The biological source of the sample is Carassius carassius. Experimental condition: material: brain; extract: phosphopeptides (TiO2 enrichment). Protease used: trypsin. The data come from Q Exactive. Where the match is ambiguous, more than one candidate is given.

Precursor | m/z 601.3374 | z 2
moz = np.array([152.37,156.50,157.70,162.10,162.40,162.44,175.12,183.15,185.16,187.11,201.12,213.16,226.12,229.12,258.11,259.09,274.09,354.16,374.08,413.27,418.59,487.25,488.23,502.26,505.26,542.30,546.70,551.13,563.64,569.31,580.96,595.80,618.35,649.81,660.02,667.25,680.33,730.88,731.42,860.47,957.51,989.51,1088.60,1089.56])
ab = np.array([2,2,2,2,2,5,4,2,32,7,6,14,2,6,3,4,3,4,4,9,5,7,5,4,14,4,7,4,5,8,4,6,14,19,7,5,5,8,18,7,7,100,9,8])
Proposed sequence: IVEEIIQETK
Probability correct: 0.99
Calculated monoisotopic mass: 1200.6602 Da | Precursor error: +0.1 ppm | Explained intensity: 58% | Bonds covered: 5 of 9 | Observed mass: 1200.660 Da | Order not shown by the fragments: I1-V2, Q7-K10
Matched peaks:
185.16 a2+
201.12 int VE-CO
213.16 b2+
229.12 int VE
258.11 int QE
259.09 int EE
487.25 y4-H2O+
488.23 y4-NH3+
505.26 y4+
618.35 y5+
731.42 y6+
860.47 y7+
989.51 y8+